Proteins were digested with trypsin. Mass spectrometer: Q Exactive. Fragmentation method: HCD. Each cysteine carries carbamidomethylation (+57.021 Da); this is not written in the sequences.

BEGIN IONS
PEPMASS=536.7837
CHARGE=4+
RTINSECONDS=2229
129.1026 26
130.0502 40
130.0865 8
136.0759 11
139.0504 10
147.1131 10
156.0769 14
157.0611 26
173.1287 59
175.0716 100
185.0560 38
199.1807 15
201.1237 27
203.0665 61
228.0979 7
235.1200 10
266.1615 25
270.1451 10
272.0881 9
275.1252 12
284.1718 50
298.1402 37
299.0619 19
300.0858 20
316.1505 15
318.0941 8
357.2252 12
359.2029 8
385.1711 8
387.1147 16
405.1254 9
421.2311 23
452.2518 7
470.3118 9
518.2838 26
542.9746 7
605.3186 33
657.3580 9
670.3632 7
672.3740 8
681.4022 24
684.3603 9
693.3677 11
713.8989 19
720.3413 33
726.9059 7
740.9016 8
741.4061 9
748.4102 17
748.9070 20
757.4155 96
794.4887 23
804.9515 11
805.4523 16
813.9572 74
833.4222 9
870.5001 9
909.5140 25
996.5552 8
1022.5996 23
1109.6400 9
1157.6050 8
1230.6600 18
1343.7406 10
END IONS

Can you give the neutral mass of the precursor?
2143.106 Da, from (m/z − 1.00728) × 4.

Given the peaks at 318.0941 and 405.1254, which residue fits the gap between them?
The gap comes to 87.0313. The residue that fits is serine (S), residue mass 87.0320.

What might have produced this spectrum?
DSDSLLSLRPLNIDSPHHK
Chance of being right: 99%

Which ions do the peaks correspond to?
129.1026: y1-H2O, 130.0865: y1-NH3, 147.1131: y1, 173.1287: int. SL-CO, 175.0716: a2, 185.0560: b2-H2O, 201.1237: int. SL, 203.0665: b2, 235.1200: int. PH, 266.1615: y2-H2O, 275.1252: int. HH, 284.1718: y2, 298.1402: int. DSL-H2O, 300.0858: b3-H2O, 316.1505: int. DSL, 318.0941: b3, 357.2252: int. SLR, 387.1147: b4-H2O, 405.1254: b4, 421.2311: y3, 470.3118: int. LSLR, 518.2838: y4, 542.9746: y14(3+), 605.3186: y5, 657.3580: y11(2+), 713.8989: y12(2+), 720.3413: y6, 748.4102: y13-H2O(2+), 748.9070: y13-NH3(2+), 757.4155: y13(2+), 804.9515: y14-H2O(2+), 805.4523: y14-NH3(2+), 813.9572: y14(2+), 833.4222: y7, 870.5001: y15(2+), 1157.6050: y10

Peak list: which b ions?
b2, b3 and b4.

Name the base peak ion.
The ion at m/z 175.0716 is a2, corresponding to the first 2 residues (DS), charge 1+, minus CO.

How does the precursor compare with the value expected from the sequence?
Referenced to the computed m/z of 536.7828, the error is +1.6 ppm.